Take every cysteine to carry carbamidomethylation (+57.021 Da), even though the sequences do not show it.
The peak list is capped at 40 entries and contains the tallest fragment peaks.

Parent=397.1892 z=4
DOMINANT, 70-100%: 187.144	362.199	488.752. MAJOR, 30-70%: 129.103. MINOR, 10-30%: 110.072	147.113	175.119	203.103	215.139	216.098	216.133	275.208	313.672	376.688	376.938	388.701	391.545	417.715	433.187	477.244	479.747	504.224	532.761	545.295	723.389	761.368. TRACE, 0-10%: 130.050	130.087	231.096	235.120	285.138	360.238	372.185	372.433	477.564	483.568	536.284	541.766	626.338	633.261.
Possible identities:
1) M(ox)REAETEPHEGKR [99%]
Error: -2.4 ppm
Bond coverage: 7 of 12
Protein match: Protein BUD31 homolog (BUD31, P41223)
Taxon: Homo sapiens
Fragment matches: 110.072 [H immonium], 175.119 [y1+], 313.672 [y5++], 360.238 [y3+], 362.199 [y6++], 417.715 [y7-H2O++], 433.187 [b3+], 477.244 [y8++], 504.224 [b4+], 532.761 [y9-H2O++], 541.766 [y9++], 626.338 [y5+], 633.261 [b5+], 723.389 [y6+]

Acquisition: The sample under study is from Homo sapiens. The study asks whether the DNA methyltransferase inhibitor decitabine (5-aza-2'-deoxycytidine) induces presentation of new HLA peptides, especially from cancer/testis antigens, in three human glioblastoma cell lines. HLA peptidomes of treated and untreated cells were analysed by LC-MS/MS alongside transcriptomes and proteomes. Recorded for this sample: material: glioblastoma cell line cells. MS2 fragmentation method: HCD.